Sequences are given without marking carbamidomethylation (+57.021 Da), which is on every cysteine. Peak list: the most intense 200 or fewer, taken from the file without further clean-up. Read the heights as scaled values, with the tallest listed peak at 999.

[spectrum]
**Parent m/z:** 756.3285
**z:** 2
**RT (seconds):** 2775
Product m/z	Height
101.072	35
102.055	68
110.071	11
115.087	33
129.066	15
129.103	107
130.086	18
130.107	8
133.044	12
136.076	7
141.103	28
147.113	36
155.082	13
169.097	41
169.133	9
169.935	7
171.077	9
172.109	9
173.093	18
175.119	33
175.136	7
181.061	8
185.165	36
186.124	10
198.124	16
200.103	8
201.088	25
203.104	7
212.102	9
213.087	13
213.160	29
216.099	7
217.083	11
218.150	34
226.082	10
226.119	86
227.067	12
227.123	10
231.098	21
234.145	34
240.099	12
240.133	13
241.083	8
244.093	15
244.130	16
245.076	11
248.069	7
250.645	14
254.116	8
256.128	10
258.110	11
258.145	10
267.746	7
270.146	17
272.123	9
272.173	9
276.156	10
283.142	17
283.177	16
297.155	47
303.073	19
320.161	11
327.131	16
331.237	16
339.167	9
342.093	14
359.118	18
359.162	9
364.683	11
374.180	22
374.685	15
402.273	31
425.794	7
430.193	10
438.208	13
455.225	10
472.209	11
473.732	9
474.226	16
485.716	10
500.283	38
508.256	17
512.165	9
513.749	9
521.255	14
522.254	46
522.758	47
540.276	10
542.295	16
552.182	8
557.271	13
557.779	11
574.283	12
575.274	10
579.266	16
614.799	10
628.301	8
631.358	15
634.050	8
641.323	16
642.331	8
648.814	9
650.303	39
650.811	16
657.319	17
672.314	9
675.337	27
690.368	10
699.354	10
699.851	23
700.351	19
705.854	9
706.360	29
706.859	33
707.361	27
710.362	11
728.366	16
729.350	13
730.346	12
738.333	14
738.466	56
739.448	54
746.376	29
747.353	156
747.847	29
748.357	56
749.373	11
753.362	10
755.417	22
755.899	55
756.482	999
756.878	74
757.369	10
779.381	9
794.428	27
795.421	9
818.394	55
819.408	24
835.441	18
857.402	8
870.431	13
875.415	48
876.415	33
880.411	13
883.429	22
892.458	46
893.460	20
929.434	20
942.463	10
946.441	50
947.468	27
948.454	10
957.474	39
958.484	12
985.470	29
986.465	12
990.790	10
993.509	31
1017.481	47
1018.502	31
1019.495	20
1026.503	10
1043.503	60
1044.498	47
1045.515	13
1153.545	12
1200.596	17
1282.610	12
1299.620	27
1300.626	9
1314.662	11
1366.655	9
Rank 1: QDDCTGSCSVALAK - 0.99
Mods: only the fixed ones; Calculated monoisotopic mass: 1510.6392 Da; Mass error: +2.2 ppm; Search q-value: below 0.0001; Source protein: Ankyrin-2 (ANK2, Q01484); Location: 2324-2337; Species: Homo sapiens
Fragment ions: 129.103 is y1-18, 818.394 is y8-17, 875.415 is y9-17, 892.458 is y9, 147.113 is y1, 101.072 is a1, 218.150 is y2, 876.415 is y9-17+i, 402.273 is y4, 993.509 is y10, 893.460 is y9+i, 359.118 is b3, 130.086 is y1-17, 835.441 is y8, 331.237 is y3, 244.093 is b2, 342.093 is b3-17, 227.067 is b2-17, 1153.545 is y11, 133.044 is C(cam) immonium, 226.082 is b2-18, 130.107 is y1-18+i, 216.099 is a2

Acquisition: Origin (species): Homo sapiens. Conditions of this sample: material: brain tissue; clinical group: idiopathic Parkinson's disease. Protease used: trypsin. The instrument was Q Exactive HF, and the fragmentation method was HCD.